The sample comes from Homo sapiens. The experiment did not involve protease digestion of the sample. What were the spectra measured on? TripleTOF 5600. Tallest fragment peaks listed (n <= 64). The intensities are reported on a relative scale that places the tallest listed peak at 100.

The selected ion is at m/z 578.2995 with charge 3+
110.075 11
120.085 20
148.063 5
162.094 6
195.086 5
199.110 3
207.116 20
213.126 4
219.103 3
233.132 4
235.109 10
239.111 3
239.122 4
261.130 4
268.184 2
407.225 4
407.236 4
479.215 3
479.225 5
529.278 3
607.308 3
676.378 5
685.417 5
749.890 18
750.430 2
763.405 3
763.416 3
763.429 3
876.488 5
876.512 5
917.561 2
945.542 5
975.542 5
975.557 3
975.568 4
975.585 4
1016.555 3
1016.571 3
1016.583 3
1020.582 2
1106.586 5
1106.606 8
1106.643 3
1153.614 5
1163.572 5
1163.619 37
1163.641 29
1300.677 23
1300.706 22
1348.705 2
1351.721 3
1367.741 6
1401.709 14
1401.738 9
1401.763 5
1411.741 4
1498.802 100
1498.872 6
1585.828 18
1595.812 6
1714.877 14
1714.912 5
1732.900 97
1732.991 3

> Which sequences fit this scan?
FSPTHGMVIRKPYAE (0.99)

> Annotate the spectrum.
120.085: a1; 148.063: y1; 195.086: int HG; 199.110: int PT; 207.116: a2; 219.103: y2; 235.109: b2; 239.111: int TH; 479.215: y4; 529.278: y14+++; 607.308: y5; 676.378: b12++; 749.890: y13++; 763.405: y6; 876.488: y7; 975.557: y8; 1106.606: y9; 1163.619: y10; 1300.677: y11; 1351.721: b12; 1401.738: y12; 1498.802: y13; 1585.828: b14; 1732.900: p